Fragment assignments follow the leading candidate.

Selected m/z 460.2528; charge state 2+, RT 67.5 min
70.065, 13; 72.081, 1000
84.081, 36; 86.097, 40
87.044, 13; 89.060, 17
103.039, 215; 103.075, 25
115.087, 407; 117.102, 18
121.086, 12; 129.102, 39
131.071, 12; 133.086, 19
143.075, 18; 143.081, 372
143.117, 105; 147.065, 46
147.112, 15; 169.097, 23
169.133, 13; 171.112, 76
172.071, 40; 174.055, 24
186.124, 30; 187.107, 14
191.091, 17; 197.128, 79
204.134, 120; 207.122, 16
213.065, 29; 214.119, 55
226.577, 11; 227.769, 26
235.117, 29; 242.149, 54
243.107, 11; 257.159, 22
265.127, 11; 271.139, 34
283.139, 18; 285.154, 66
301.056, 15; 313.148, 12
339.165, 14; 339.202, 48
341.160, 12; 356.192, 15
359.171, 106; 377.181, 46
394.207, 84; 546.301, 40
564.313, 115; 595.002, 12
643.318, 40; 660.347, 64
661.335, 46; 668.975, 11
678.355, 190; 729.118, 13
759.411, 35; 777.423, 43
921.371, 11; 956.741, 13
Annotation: immonium V 72.08; immonium K-NH3 84.08; immonium L/I 86.10; a2 115.09; y1-H2O 129.10; b2 143.08; int AV-CO 143.12; y1 147.11; int AV 171.11; int NG 172.07; y2-H2O 186.12; y2-NH3 187.11; y2 204.13; int VN 214.12; b3 242.15; int VNG 271.14; int AVN 285.15; b4-NH3 339.17; b4 356.19; y3-NH3 377.18; y3 394.21; y5 564.31; y6-NH3 661.34; y6 678.36; y7 777.42
Sequences that fit:
  AAVNGLW[Trp->Kynurenin]GK | probable, 90%
Modified residues: oxidation to kynurenine on W7; Calculated monoisotopic mass: 918.4923 Da; Precursor mass error: -1.4 ppm; Matched intensity: 72%; Observed mass: 918.491 Da

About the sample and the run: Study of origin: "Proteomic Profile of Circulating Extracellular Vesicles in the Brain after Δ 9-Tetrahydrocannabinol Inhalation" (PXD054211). The specimen is from Rattus norvegicus. Sample conditions: strain: Wistar; material: cerebrospinal fluid extracellular vesicles; extract: size-exclusion EV isolation, RIPA lysis, tryptic digest. Protease for the digest: trypsin. Acquired on Q Exactive HF-X.